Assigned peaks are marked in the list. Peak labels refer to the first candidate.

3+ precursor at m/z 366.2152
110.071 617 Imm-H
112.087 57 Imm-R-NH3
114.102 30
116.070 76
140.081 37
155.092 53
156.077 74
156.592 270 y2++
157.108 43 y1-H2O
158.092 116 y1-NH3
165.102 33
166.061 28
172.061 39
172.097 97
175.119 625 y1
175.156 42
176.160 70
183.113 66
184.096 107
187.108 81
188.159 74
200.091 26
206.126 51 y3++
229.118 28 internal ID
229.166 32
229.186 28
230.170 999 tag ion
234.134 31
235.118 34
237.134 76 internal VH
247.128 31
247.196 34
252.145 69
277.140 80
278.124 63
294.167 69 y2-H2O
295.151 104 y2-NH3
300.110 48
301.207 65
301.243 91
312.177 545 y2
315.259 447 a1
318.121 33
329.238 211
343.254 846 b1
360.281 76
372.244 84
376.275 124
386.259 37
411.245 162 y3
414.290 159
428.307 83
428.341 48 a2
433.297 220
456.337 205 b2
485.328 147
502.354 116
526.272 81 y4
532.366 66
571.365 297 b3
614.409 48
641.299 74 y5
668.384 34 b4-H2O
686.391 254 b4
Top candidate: (tmt)-LIDDVHR
Posterior probability: 0.99
Other possibilities: nothing close
Modifications: a TMT 6/10/11-plex tag on the N-terminus
Calculated mass: 1095.6239 Da
Explained intensity: 67%
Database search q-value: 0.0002
Species: Homo sapiens

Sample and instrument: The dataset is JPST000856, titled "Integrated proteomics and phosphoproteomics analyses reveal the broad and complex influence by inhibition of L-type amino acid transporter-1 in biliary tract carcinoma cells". Biological source: Homo sapiens. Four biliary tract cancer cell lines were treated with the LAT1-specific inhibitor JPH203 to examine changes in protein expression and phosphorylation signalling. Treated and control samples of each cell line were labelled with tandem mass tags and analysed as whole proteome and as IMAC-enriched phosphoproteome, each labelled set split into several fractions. Sample details: strain: KKU-213; material: biliary tract cancer cells; extract: whole proteome. The proteins were cleaved with trypsin. Source instrument: Q Exactive.